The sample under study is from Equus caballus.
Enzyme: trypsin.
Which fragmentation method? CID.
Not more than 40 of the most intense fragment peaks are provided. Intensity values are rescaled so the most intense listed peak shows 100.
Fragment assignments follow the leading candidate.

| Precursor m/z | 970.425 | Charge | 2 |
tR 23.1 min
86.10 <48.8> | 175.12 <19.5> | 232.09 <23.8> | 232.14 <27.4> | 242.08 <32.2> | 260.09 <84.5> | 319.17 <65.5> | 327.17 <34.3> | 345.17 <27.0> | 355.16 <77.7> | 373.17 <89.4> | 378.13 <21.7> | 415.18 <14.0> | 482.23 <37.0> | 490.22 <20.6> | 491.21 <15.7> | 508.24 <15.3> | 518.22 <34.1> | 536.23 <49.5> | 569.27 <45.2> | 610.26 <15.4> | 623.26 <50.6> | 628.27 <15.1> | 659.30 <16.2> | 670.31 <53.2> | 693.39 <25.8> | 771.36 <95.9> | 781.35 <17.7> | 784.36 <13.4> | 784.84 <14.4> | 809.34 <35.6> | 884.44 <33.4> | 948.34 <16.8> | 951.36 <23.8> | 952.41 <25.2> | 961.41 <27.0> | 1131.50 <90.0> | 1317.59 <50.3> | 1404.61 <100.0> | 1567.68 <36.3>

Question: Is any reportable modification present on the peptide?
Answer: Yes, it is modified: carbamidomethylation on C8.

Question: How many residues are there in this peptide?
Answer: Peptide length = 17 residues.

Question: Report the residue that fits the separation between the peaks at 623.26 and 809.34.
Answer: Measured gap 186.08 versus residue mass 186.08: a match to tryptophan (W).

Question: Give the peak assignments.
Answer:
175.12	y1
232.14	y2
319.17	y3
482.23	y4
569.27	y5
670.31	y6
771.36	y7
884.44	y8
1131.50	y10
1317.59	y11
659.30	y11 2+
1404.61	y12
1567.68	y13
260.09	b3
373.17	b4
536.23	b5
623.26	b6
809.34	b7
242.08	b3-H2O
355.16	b4-H2O
518.22	b5-H2O
951.36	b8-H2O
232.09	a3
345.17	a4
508.24	a5
781.35	a7
86.10	imm L/I

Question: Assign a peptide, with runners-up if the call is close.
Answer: DGSLYSWC(+57.02)SLTTSYSGR (confidence 99%)

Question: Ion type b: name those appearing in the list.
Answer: b3, b4, b5, b6 and b7.

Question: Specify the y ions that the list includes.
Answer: y1, y2, y3, y4, y5, y6, y7, y8, y10, y11, y12 and y13.